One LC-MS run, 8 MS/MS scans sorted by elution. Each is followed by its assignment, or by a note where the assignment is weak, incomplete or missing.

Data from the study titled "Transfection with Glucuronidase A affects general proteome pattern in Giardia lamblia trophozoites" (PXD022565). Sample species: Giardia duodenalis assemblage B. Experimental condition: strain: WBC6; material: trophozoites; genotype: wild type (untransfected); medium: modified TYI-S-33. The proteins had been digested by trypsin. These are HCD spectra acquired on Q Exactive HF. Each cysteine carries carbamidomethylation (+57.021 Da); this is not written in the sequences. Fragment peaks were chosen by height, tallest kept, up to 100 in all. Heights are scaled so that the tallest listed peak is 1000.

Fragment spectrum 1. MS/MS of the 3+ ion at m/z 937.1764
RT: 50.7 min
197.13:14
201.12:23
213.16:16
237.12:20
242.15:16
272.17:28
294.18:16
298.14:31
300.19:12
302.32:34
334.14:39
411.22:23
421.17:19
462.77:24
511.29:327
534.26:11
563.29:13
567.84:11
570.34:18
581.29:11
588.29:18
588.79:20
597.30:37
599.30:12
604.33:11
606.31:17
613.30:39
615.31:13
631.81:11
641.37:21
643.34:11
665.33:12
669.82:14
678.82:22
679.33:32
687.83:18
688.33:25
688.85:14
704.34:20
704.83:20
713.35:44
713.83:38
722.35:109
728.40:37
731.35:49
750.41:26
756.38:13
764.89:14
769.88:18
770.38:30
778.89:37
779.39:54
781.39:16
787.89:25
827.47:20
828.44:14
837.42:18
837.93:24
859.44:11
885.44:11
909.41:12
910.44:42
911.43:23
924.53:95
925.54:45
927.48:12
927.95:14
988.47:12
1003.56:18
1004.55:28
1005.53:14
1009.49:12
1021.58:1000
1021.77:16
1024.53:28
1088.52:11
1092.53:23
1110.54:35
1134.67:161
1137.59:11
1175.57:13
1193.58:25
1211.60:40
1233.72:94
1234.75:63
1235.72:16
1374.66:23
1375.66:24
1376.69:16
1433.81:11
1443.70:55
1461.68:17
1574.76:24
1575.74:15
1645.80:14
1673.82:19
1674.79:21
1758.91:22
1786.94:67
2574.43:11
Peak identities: [(272.17, "y2"), (570.34, "y6"), (641.37, "y7"), (728.40, "y8"), (827.47, "y9"), (924.53, "y10"), (462.77, "y10^2+"), (1021.58, "y11"), (511.29, "y11^2+"), (1134.67, "y12"), (567.84, "y12^2+"), (1233.72, "y13"), (613.30, "b6"), (781.39, "b8"), (910.44, "b9"), (1110.54, "b11"), (1211.60, "b12"), (606.31, "b12^2+"), (1374.66, "b13"), (687.83, "b13^2+"), (1461.68, "b14"), (731.35, "b14^2+"), (1574.76, "b15"), (787.89, "b15^2+"), (1673.82, "b16"), (837.42, "b16^2+"), (1786.94, "b17"), (1003.56, "y11-18"), (1004.55, "y11-17"), (1005.53, "y20-17^2+"), (1092.53, "b11-18"), (1193.58, "b12-18"), (597.30, "b12-18^2+"), (678.82, "b13-18^2+"), (679.33, "b13-17^2+"), (1443.70, "b14-18"), (722.35, "b14-18^2+"), (778.89, "b15-18^2+"), (197.13, "internal PV"), (201.12, "internal LS"), (213.16, "internal IV"), (242.15, "internal AGI"), (294.18, "internal PPV"), (298.14, "internal PAE"), (300.19, "internal SIV"), (411.22, "internal PAEL"), (599.30, "internal PAELST"), (688.33, "b13^2+ isotope"), (779.39, "b15-18^2+ isotope"), (837.93, "b16^2+ isotope"), (1375.66, "b13 isotope")]
Best candidate: GNDGLRPAELSTYSIVLPPVSAGAGIPR selected as M+2 - 0.99

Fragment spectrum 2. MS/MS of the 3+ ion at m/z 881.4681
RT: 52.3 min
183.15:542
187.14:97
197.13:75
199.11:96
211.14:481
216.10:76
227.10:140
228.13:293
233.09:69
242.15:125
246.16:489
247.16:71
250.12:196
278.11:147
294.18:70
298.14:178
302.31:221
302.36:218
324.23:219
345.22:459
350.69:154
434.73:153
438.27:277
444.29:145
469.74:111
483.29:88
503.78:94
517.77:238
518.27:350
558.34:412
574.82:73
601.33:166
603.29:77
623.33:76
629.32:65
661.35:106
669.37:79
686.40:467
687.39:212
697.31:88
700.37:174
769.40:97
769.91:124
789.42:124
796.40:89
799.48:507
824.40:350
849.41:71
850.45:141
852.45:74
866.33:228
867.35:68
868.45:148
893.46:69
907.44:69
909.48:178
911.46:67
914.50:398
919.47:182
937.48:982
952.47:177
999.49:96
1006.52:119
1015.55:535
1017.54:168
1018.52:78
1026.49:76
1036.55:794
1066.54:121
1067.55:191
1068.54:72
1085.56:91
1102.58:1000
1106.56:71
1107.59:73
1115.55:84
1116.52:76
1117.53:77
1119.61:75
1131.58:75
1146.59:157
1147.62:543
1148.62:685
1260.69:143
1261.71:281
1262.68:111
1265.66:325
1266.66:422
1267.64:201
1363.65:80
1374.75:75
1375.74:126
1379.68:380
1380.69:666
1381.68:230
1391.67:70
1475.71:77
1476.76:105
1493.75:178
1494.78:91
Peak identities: [(246.16, "y2"), (345.22, "y3"), (444.29, "y4"), (558.34, "y5"), (686.40, "y6"), (799.48, "y7"), (914.50, "y8"), (1015.55, "y9"), (1102.58, "y10"), (1265.66, "y11"), (1380.69, "y12"), (1493.75, "y13"), (852.45, "y15^2+"), (661.35, "b6"), (824.40, "b7"), (937.48, "b8"), (517.77, "b9^2+"), (1147.62, "b10"), (1260.69, "b11"), (1375.74, "b12"), (769.91, "b13^2+"), (669.37, "y6-17"), (1085.56, "y10-17"), (1363.65, "y12-17"), (919.47, "b8-18"), (796.40, "a7"), (183.15, "internal LP-28"), (211.14, "internal LP"), (242.15, "internal LQ"), (324.23, "internal LPI"), (518.27, "b9^2+ isotope"), (1148.62, "b10 isotope"), (1266.66, "y11 isotope")]
Best candidate: KICTGTYLPIIN[+0.9840]YSTDLQNVVAR selected as M+2 - 0.75; else KICTGTYLPIINYSTDLQNVVAR selected as M+3 - 0.15

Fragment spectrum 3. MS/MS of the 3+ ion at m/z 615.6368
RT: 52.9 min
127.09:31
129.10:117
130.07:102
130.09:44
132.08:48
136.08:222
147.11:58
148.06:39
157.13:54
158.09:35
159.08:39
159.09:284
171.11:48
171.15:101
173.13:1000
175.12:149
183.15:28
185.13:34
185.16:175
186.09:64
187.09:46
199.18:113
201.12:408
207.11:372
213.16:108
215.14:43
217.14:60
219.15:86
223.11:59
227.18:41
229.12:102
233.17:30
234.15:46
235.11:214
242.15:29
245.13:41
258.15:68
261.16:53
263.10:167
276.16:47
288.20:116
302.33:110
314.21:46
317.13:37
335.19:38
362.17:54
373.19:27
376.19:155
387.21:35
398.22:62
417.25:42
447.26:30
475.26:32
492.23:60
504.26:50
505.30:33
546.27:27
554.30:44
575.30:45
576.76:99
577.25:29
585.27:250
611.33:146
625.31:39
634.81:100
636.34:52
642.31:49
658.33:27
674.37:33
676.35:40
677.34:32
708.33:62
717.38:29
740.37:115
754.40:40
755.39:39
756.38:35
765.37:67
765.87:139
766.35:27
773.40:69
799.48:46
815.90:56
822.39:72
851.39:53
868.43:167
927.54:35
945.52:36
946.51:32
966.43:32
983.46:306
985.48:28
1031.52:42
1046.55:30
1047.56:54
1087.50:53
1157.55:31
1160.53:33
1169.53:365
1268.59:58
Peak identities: [(175.12, "y1"), (288.20, "y2"), (417.25, "y3"), (554.30, "y4"), (611.33, "y5"), (740.37, "y6"), (868.43, "y7"), (983.46, "y8"), (492.23, "y8^2+"), (1169.53, "y9"), (585.27, "y9^2+"), (1268.59, "y10"), (634.81, "y10^2+"), (708.33, "y11^2+"), (822.39, "y13^2+"), (201.12, "b2"), (314.21, "b3"), (158.09, "y1-17"), (362.17, "y6-17^2+"), (851.39, "y7-17"), (966.43, "y8-17"), (576.76, "y9-17^2+"), (1087.50, "b9-17"), (173.13, "a2"), (199.18, "internal LL-28"), (227.18, "internal LL"), (229.12, "internal LD"), (235.11, "internal DF-28"), (263.10, "internal DF"), (376.19, "internal LDF"), (159.09, "immonium W")]
Best candidate: SLLDFVWDQEGHELR selected as M+1 - 0.99

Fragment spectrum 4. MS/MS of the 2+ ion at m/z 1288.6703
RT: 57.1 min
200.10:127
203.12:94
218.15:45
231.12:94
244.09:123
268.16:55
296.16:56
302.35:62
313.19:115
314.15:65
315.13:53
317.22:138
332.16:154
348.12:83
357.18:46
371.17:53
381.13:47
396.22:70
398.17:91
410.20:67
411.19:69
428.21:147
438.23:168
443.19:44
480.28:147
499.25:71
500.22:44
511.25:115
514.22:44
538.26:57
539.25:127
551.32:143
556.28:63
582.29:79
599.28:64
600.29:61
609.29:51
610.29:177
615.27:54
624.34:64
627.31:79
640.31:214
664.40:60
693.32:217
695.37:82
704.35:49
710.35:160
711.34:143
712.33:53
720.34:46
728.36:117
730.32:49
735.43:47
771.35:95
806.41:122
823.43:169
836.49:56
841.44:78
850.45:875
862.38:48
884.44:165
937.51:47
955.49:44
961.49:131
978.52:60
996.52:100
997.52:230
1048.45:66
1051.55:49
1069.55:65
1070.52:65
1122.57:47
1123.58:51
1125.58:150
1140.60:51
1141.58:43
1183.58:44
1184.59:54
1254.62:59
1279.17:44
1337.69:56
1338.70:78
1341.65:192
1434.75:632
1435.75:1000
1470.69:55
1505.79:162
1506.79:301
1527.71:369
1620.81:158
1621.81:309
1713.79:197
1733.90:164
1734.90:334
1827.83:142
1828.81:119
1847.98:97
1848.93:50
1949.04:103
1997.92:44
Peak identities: [(218.15, "y2"), (438.23, "y4"), (551.32, "y5"), (664.40, "y6"), (836.49, "y8"), (996.52, "y9"), (1337.69, "y12"), (1434.75, "y13"), (1505.79, "y14"), (1620.81, "y15"), (1733.90, "y16"), (200.10, "b2"), (313.19, "b3"), (428.21, "b4"), (556.28, "b5"), (627.31, "b6"), (728.36, "b7"), (841.44, "b8"), (1069.55, "b10"), (1140.60, "b11"), (296.16, "b3-17"), (410.20, "b4-18"), (411.19, "b4-17"), (538.26, "b5-18"), (539.25, "b5-17"), (609.29, "b6-18"), (610.29, "b6-17"), (710.35, "b7-18"), (823.43, "b8-18"), (937.51, "b9-17"), (1051.55, "b10-18"), (1122.57, "b11-18"), (1279.17, "p-17^2+"), (315.13, "internal DQA"), (357.18, "internal IDQ"), (997.52, "y9 isotope"), (1123.58, "b11-18 isotope"), (1338.70, "y12 isotope"), (1435.75, "y13 isotope"), (1506.79, "y14 isotope"), (1621.81, "y15 isotope"), (1734.90, "y16 isotope")]
Best candidate: QAIDQATIIDAPPMICTAIIGYAK selected as M+2 - 0.99

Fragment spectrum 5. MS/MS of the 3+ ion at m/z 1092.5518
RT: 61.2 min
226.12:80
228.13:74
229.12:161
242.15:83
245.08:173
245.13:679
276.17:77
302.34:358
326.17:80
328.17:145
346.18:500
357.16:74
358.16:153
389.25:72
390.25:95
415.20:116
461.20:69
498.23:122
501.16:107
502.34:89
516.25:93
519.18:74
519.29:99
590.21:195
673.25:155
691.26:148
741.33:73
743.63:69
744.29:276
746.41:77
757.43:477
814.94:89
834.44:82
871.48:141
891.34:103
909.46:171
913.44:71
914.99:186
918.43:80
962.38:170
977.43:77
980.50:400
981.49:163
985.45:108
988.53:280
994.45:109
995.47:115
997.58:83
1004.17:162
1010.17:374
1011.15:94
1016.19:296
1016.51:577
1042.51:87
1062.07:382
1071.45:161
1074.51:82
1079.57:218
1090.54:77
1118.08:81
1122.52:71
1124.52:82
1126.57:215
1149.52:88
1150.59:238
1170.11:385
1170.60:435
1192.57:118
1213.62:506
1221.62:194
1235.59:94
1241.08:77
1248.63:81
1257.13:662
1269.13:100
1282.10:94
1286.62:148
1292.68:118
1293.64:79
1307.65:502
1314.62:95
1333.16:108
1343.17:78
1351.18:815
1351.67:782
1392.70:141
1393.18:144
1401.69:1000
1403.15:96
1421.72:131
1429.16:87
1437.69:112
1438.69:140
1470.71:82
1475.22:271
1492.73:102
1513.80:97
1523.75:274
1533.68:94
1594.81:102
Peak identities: [(757.43, "y13^2+"), (814.94, "y14^2+"), (871.48, "y15^2+"), (914.99, "y16^2+"), (988.53, "y17^2+"), (1062.07, "y18^2+"), (1126.57, "y19^2+"), (1170.11, "y20^2+"), (1213.62, "y21^2+"), (1257.13, "y22^2+"), (1307.65, "y23^2+"), (1351.18, "y24^2+"), (1401.69, "y25^2+"), (1475.22, "y26^2+"), (1523.75, "y27^2+"), (229.12, "b2"), (326.17, "b3"), (1533.68, "b14"), (1118.08, "y19-17^2+"), (1248.63, "y22-17^2+"), (1392.70, "y25-18^2+"), (1393.18, "y25-17^2+"), (918.43, "b9-18"), (328.17, "internal PFT-18"), (346.18, "internal PFT")]
Best candidate: DIPFTSTSSSEFFSLDINQTEALTQALRR selected as M+1 - 0.99

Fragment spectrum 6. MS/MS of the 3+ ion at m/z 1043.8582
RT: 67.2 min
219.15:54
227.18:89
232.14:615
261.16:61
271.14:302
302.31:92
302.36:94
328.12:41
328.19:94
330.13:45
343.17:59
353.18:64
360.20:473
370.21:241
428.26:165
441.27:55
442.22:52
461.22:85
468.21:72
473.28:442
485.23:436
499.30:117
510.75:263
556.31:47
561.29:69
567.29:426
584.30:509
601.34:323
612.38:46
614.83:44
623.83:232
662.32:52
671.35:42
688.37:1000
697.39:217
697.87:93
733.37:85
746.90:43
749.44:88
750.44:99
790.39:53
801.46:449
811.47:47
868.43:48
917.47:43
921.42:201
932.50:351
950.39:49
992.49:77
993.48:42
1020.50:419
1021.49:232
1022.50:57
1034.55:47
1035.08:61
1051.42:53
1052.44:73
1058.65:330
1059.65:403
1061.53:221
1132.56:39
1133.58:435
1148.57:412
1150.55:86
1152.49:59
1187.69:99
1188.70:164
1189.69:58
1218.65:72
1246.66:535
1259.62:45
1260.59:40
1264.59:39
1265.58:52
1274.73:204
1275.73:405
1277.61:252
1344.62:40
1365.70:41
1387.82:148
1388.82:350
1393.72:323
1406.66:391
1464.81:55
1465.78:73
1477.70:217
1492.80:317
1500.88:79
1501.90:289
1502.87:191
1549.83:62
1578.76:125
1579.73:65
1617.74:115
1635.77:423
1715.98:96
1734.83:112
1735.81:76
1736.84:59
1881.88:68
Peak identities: [(232.14, "y2"), (360.20, "y3"), (473.28, "y4"), (601.34, "y5"), (688.37, "y6"), (801.46, "y7"), (932.50, "y8"), (1061.53, "y9"), (1148.57, "y10"), (1277.61, "y11"), (1406.66, "y12"), (1477.70, "y13"), (1578.76, "y14"), (1635.77, "y15"), (1734.83, "y16"), (1881.88, "y17"), (561.29, "b5"), (662.32, "b6"), (733.37, "b7"), (790.39, "b8"), (921.42, "b9"), (461.22, "b9^2+"), (1020.50, "b10"), (510.75, "b10^2+"), (1133.58, "b11"), (567.29, "b11^2+"), (1246.66, "b12"), (623.83, "b12^2+"), (1393.72, "b13"), (1492.80, "b14"), (746.90, "b14^2+"), (1549.83, "b15"), (343.17, "y3-17"), (671.35, "y6-17"), (1260.59, "y11-17"), (1617.74, "y15-18"), (614.83, "b12-18^2+"), (917.47, "b18-17^2+"), (992.49, "a10"), (1464.81, "a14"), (227.18, "internal LL"), (261.16, "internal LF"), (330.13, "internal AEE"), (370.21, "internal QIQ")]
Best candidate: AGRFETAGMVLLFVGTAEESEMLSQIQGR selected as M+2 - 0.99

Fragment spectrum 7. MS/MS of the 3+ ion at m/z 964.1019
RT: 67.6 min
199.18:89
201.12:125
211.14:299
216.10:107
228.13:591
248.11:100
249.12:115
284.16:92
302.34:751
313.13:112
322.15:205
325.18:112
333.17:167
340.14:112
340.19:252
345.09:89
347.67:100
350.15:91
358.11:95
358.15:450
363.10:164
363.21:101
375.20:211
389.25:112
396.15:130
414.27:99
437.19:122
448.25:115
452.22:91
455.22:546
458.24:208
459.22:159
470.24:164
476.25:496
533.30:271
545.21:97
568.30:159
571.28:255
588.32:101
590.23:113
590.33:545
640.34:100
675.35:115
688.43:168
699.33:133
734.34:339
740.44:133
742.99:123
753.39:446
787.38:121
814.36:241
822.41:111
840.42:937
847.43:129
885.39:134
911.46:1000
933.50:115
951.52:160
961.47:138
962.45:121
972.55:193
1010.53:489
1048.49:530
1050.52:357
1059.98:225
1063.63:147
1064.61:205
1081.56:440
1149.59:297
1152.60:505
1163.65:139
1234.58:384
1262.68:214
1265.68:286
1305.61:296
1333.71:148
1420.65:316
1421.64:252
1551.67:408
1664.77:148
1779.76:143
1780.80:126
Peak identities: [(333.17, "y3"), (470.24, "y4"), (571.28, "y5"), (734.34, "y6"), (847.43, "y7"), (961.47, "y8"), (1048.49, "y9"), (1234.58, "y10"), (1305.61, "y11"), (1420.65, "y12"), (1551.67, "y13"), (1664.77, "y14"), (1059.98, "y18^2+"), (358.15, "b3"), (452.22, "y4-18"), (340.14, "b3-18"), (590.23, "b5-18"), (340.19, "internal PLE"), (455.22, "internal PLED"), (568.30, "internal PLEDI"), (699.33, "internal PLEDIM")]
Best candidate: GNWYSYPLEDIMDAWSNIYTHADK selected as M+1 - 0.99

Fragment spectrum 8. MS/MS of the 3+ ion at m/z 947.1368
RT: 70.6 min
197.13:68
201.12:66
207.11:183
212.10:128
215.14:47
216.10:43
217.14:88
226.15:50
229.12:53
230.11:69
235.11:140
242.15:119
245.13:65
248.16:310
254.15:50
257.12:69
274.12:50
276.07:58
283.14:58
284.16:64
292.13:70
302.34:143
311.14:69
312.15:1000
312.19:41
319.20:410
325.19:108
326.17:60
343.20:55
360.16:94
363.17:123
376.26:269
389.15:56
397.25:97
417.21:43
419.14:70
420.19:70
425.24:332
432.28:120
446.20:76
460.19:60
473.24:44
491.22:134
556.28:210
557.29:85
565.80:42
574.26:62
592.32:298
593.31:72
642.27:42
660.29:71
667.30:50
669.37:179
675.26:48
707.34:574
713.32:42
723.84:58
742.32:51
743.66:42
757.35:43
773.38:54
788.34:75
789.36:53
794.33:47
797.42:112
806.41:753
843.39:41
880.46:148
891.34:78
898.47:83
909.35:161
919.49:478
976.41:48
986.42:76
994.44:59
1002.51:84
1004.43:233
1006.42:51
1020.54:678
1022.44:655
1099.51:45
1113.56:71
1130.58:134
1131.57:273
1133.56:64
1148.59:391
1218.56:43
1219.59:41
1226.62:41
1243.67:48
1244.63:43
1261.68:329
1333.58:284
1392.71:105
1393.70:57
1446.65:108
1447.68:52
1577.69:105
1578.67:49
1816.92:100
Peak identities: [(248.16, "y2"), (319.20, "y3"), (432.28, "y4"), (592.32, "y5"), (707.34, "y6"), (806.41, "y7"), (919.49, "y8"), (1020.54, "y9"), (1148.59, "y10"), (1261.68, "y11"), (1392.71, "y12"), (235.11, "b2"), (363.17, "b3"), (420.19, "b4"), (491.22, "b5"), (794.33, "b8"), (909.35, "b9"), (1022.44, "b10"), (1218.56, "b12"), (1333.58, "b13"), (1446.65, "b14"), (1577.69, "b15"), (1130.58, "y10-18"), (1131.57, "y10-17"), (565.80, "y10-18^2+"), (1243.67, "y11-18"), (574.26, "b6-18"), (891.34, "b9-18"), (1004.43, "b10-18"), (207.11, "a2"), (994.44, "a10"), (197.13, "internal PV"), (201.12, "internal DI-28"), (212.10, "internal QT-18"), (215.14, "internal TL"), (217.14, "internal LM-28"), (229.12, "internal DI"), (230.11, "internal QT"), (242.15, "internal IQ"), (245.13, "internal LM"), (257.12, "internal QGA"), (274.12, "internal CI"), (276.07, "internal DC"), (292.13, "internal YQ"), (312.15, "internal PVD"), (325.19, "internal IQT-18"), (326.17, "internal DIP"), (343.20, "internal IQT"), (360.16, "internal DLM"), (389.15, "internal DCI"), (419.14, "internal TSDD"), (425.24, "internal DIPV"), (446.20, "internal CIAT"), (460.19, "internal DCIA"), (473.24, "internal DLMI"), (556.28, "internal PVDLM"), (669.37, "internal PVDLMI")]
Best candidate: AYQGATSDDIPVDLMIQTLVDCIATK selected as M+1 - 0.99